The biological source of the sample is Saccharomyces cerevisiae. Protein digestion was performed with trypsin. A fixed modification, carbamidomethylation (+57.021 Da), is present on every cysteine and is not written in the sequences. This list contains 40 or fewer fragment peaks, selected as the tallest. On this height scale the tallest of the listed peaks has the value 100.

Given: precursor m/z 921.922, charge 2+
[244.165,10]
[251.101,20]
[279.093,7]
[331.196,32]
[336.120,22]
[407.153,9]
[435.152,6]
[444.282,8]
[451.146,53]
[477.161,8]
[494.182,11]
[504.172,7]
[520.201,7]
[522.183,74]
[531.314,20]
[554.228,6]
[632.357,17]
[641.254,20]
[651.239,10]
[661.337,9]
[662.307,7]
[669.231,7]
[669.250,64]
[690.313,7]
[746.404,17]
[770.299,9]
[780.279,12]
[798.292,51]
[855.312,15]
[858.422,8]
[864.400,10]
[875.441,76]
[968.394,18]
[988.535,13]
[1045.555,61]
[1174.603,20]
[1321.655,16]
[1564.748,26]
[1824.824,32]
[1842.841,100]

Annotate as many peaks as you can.
y2 +PK (244.17), y3 +S (331.20), y4 +L (444.28), y5 +S (531.31), y6 +T (632.36), y7 +N (746.40), y8 +E (875.44), y9 +I (988.54), y10 +G (1045.56), y11 +E (1174.60), y12 +F (1321.66), y12^2+ (661.34), y15 +GDA (1564.75), y16^2+ +Y (864.40), b2 +DY (279.09), b3 +G (336.12), b4 +D (451.15), b5 +A (522.18), b6 +F (669.25), b7 +E (798.29), b8 +G (855.31), b9 +I (968.39), y8-17 (858.42), b5-18 (504.17), b6-18 (651.24), b7-18 (780.28), a2 (251.10), a6 (641.25), a7 (770.30), precursor (1842.84), int. YGDA (407.15)

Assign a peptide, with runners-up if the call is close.
DYGDAFEGIENTSLSPK
How sure: 99%

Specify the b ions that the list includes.
b2, b3, b4, b5, b6, b7, b8 and b9.

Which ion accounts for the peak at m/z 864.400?
m/z 864.400 represents y16^2+, namely the last 16 residues (YGDAFEGIENTSLSPK), charge 2+.